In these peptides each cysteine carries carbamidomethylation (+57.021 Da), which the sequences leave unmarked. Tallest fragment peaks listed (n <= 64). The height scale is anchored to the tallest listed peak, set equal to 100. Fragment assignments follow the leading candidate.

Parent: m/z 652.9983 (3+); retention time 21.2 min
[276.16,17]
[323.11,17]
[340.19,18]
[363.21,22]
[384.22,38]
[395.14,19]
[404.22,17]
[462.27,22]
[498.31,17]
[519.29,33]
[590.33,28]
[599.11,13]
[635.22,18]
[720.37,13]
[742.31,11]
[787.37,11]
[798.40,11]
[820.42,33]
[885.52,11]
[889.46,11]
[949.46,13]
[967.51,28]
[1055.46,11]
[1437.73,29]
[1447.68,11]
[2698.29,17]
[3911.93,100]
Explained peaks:
  462.27 y(4)
  519.29 y(5) +G
  590.33 y(6) +A
  820.42 y(8) +TE
  787.37 y(15)²⁺
  384.22 b(5)
  889.46 b(10)
  949.46 y(9)-H2O
Suggested sequence: AAVAALSSM(+15.99)ATFTEAGVSTR (confidence 90%)
PTMs: oxidation on M9 | Mass error: +5.5 ppm | Intensity explained: 32% | Cleavages seen: 6 of 19 | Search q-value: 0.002 | Residues whose order the peaks leave open: A1-A5, L6-A10, T11-F12, T13-E14, V17-R20

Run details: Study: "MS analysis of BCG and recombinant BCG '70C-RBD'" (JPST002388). Sample conditions: organism: Mycobacterium bovis BCG; medium: Sauton medium; extract: SDS-PAGE gel band, in-gel trypsin digest. Protein digestion was performed with trypsin. The instrument was TripleTOF 5600.